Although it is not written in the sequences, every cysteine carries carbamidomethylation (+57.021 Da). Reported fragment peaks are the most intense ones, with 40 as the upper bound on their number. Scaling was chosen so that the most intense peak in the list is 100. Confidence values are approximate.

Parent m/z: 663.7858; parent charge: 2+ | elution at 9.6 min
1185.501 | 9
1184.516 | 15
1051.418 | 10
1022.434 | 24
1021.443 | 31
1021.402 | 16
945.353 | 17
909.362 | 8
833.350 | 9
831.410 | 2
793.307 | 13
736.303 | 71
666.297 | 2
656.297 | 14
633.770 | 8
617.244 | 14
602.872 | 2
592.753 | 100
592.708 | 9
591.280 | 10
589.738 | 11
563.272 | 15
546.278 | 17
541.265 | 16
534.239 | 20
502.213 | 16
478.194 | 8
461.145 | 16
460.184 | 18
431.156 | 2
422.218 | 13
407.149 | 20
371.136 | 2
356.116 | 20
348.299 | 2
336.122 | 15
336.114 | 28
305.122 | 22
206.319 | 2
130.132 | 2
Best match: AAYGDISDEEEK
Certainty: secure, 99%
Competing matches: none in contention
Mods: none
Theoretical neutral mass: 1325.5623 Da
Error: -4.0 ppm
Intensity explained: 48%
Cleavages seen: 6 of 11
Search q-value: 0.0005
Source protein: ISWI chromatin-remodeling complex ATPase ISW1 (ISW1, P38144)
Residues the ladder does not order: G4-D5, S7-D8, E11-K12
Assignments:
  336.122 YGD internal
  460.184 b5-H2O
  478.194 b5
  502.213 y9-H2O²⁺
  534.239 y4
  591.280 b6
  592.753 y10²⁺
  736.303 y6
  1021.443 y9
  1051.418 b10
  1184.516 y10

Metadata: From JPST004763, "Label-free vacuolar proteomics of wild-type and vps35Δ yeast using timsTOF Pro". Sample origin: Saccharomyces cerevisiae. Sample conditions: strain: BY4741; material: isolated vacuoles; genotype: wild type; time: stationary phase. Digestion: trypsin. Measurements were performed with timsTOF Pro as the instrument.